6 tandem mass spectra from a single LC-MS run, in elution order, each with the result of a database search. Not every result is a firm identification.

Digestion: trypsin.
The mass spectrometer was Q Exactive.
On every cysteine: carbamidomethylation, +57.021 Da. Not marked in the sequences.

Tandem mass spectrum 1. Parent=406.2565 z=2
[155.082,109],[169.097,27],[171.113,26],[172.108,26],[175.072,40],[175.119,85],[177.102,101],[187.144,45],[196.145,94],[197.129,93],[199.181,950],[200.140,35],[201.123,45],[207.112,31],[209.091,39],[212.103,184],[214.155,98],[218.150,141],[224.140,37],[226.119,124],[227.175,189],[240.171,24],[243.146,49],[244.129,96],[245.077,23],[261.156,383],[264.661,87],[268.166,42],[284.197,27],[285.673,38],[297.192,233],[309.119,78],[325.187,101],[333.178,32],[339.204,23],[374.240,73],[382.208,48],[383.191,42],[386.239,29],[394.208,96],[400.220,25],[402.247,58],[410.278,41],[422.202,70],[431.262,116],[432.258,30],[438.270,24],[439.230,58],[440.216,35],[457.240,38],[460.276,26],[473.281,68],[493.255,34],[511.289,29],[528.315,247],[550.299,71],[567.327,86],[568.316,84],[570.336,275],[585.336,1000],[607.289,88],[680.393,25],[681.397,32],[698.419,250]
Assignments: y2 +NK 261.16, y3 +L 374.24, y4 +G 431.26, y5 +P 528.32, y5^2 264.66, y6 +G 585.34, y7 +L 698.42, b2 +LL 227.18, b3 +G 284.20, b5 +PG 438.27, y2-18 243.15, y2-17 244.13, y5-17 511.29, y7-17 681.40, a2 199.18, a5 410.28, int GP 155.08, int LG 171.11, int GPG 212.10, int LGP 268.17, int LGPG 325.19, int PGLN 382.21
ID: LLGPGLNK
How sure: 0.45
Competing matches: ILGPGLNK, 0.45
These differ only by I and L, which have the same mass.

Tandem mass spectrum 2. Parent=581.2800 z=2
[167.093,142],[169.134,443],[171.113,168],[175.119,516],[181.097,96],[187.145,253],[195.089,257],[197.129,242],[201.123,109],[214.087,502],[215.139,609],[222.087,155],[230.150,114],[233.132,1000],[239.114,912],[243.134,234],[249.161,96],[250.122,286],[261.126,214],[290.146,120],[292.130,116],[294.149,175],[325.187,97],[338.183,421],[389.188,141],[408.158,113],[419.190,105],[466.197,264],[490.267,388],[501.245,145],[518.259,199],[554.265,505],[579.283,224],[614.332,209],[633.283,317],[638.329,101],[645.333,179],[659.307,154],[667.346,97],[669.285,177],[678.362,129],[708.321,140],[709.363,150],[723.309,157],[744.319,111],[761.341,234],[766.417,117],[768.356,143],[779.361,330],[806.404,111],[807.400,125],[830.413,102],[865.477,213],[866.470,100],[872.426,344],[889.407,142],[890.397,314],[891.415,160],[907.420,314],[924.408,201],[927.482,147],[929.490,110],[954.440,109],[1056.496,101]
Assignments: none made
ID: no peptide assigned

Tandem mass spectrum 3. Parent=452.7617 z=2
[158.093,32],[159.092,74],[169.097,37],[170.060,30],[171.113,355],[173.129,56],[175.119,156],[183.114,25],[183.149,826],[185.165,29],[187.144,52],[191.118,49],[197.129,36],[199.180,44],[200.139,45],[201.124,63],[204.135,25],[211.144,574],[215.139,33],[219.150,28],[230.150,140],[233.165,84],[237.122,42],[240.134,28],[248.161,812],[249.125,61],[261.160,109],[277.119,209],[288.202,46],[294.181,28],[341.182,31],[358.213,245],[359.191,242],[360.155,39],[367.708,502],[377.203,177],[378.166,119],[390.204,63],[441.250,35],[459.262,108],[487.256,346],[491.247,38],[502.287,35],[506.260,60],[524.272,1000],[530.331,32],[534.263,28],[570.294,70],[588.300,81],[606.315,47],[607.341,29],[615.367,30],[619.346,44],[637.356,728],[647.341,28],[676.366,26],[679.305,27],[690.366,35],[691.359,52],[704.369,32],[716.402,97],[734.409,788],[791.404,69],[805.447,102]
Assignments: y2 +TK 248.16, y3 +E 377.20, y4 +F 524.27, y5 +L 637.36, y6 +P 734.41, y6^2 367.71, y7 +A 805.45, b2 +VA 171.11, y2-18 230.15, y3-18 359.19, y4-18 506.26, y5-18 619.35, y6-18 716.40, int AP 169.10, int PL-28 183.15, int PL 211.14, int LF-28 233.17, int FE-28 249.13, int LF 261.16, int FE 277.12, int PLF 358.21, int FET-18 360.16, int FET 378.17, int LFE 390.20, int PLFE 487.26, int LFET 491.25, int PLFET 588.30
ID: VAPLFETK
How sure: 0.98
PTMs: none
Explained intensity: 83%
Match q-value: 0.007

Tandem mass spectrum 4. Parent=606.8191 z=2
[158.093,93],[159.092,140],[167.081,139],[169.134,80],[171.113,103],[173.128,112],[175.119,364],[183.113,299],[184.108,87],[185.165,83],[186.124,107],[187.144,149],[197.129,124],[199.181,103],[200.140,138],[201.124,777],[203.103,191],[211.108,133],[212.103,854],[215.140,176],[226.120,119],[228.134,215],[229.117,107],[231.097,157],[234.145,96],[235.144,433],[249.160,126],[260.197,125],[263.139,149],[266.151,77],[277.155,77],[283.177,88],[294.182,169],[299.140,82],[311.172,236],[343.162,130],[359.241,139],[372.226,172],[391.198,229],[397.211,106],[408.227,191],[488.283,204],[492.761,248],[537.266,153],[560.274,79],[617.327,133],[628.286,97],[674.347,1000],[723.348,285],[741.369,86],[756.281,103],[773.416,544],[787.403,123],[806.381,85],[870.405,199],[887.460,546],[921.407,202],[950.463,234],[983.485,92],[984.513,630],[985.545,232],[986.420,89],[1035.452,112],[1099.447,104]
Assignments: y1 +R 175.12, y3 +AL 359.24, y4 +E 488.28, y5 +E 617.33, y6 +G 674.35, y7 +V 773.42, y8 +N 887.46, y9 +P 984.51, y9^2 492.76, b2 +DI 229.12, y1-17 158.09, b2-18 211.11, a2 201.12, int PNV 311.17
ID: DIPNVGEEALR
How sure: 0.99
PTMs: none
Explained intensity: 39%
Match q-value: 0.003

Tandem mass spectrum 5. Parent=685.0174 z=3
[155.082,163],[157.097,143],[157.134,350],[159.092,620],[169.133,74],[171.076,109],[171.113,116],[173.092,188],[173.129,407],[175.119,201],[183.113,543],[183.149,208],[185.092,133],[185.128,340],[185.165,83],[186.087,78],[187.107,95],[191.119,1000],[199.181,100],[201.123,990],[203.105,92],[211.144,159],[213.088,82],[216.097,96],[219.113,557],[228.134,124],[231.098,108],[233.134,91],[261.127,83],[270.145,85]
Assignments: none made
ID: no reliable match

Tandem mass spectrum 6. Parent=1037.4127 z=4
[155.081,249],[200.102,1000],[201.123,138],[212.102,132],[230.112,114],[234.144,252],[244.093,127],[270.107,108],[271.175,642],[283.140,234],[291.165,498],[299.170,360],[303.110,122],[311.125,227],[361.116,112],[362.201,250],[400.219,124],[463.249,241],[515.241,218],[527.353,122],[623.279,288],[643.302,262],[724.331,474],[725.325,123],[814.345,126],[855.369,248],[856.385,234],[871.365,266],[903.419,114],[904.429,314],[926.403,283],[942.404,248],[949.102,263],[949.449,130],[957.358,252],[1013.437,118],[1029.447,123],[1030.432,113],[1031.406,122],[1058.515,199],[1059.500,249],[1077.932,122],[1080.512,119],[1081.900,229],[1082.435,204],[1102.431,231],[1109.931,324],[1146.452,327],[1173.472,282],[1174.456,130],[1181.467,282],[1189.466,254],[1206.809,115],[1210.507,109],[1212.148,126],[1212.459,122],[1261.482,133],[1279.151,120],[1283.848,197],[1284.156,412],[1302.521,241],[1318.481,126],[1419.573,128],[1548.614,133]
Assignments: none made
ID: unassigned